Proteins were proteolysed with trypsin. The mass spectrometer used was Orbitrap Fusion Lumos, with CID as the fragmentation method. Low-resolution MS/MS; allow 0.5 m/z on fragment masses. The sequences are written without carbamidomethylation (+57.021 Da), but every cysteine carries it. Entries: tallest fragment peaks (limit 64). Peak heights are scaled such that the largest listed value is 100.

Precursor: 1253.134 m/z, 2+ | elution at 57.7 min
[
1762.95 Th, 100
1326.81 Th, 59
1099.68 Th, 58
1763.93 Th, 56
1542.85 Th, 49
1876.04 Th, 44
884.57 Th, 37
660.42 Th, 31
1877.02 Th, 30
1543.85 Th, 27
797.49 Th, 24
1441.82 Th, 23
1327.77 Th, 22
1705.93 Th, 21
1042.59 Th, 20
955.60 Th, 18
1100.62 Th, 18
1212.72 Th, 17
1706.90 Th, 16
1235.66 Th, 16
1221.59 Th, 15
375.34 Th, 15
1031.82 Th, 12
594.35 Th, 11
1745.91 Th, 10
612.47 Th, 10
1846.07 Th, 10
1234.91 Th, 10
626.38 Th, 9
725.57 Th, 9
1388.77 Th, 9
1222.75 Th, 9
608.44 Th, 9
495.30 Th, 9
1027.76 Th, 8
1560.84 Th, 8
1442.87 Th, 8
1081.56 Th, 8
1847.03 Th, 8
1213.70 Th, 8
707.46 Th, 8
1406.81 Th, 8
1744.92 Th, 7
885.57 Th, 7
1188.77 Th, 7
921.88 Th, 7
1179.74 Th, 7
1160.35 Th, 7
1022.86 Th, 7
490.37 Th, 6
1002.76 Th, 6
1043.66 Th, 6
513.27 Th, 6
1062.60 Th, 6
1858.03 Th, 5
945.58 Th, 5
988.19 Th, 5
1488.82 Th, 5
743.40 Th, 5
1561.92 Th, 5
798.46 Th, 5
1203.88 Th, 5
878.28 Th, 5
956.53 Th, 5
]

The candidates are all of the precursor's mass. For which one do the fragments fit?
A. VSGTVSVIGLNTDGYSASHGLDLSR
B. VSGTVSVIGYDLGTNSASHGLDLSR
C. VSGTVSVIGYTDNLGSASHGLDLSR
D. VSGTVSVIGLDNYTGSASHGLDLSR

The answer is C, VSGTVSVIGYTDNLGSASHGLDLSR.

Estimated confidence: 99%
Assignments:
375.34,y3+
490.37,y4+
513.27,b6-H2O+
612.47,b7-H2O+
660.42,y6+
725.57,b8-H2O+
743.40,b8+
797.49,y7+
798.46,y7+ isotope
884.57,y8+
885.57,y8+ isotope
945.58,b10-H2O+
955.60,y9+
956.53,y9+ isotope
988.19,y19++
1031.82,y20++
1042.59,y10+
1043.66,y10+ isotope
1099.68,y11+
1100.62,y11+ isotope
1160.35,y23++
1179.74,b12+
1203.88,y24++
1212.72,y12+
1213.70,y12+ isotope
1326.81,y13+
1327.77,y13+ isotope
1388.77,b14-H2O+
1406.81,b14+
1441.82,y14+
1442.87,y14+ isotope
1542.85,y15+
1543.85,y15+ isotope
1705.93,y16+
1706.90,y16+ isotope
1744.92,y17-H2O+
1745.91,y17-NH3+
1762.95,y17+
1763.93,y17+ isotope
1846.07,b19+
1847.03,b19+ isotope
1858.03,y18-H2O+
1876.04,y18+
1877.02,y18+ isotope